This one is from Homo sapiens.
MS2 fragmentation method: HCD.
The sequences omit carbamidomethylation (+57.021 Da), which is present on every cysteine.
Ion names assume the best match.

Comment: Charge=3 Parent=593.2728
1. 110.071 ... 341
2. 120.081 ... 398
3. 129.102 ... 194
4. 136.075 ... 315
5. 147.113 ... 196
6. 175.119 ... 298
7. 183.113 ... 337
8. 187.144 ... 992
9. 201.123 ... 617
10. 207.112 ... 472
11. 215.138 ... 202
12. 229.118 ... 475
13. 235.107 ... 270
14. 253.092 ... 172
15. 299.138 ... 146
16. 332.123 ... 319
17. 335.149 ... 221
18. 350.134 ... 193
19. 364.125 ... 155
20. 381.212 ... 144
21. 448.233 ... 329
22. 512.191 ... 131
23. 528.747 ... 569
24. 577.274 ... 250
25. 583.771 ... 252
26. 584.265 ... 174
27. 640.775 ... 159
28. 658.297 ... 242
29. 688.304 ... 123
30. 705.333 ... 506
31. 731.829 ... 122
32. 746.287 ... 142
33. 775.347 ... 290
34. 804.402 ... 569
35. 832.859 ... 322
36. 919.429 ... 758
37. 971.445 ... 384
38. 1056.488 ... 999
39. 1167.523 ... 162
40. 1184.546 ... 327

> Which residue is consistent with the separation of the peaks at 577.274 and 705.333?
That is a gap of 128.059, so it matches glutamine (Q) (residue mass 128.059).

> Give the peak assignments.
175.12 -> y1 +R | 335.15 -> y2 +C | 448.23 -> y3 +L | 577.27 -> y4 +E | 705.33 -> y5 +Q | 804.40 -> y6 +V | 919.43 -> y7 +D | 1056.49 -> y8 +H | 528.75 -> y8++ | 1184.55 -> y9 +Q | 658.30 -> y10++ +M | 731.83 -> y11++ +F | 775.35 -> y12++ +S | 832.86 -> y13++ +D | 229.12 -> b2 +LD | 688.30 -> y5-NH3 | 1167.52 -> y9-NH3 | 583.77 -> y9-H2O++ | 584.27 -> y9-NH3++ | 201.12 -> a2 | 207.11 -> internal SF-CO | 235.11 -> internal SF | 253.09 -> internal HD | 332.12 -> internal DSF-H2O | 350.13 -> internal DSF | 512.19 -> internal MQHD | 110.07 -> imm(H) | 120.08 -> imm(F)

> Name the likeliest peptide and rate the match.
LDSFMQHDVQELCR (confidence 0.99)

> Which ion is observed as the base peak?
m/z 1056.488 is y8: the last 8 residues (HDVQELCR), charge 1+.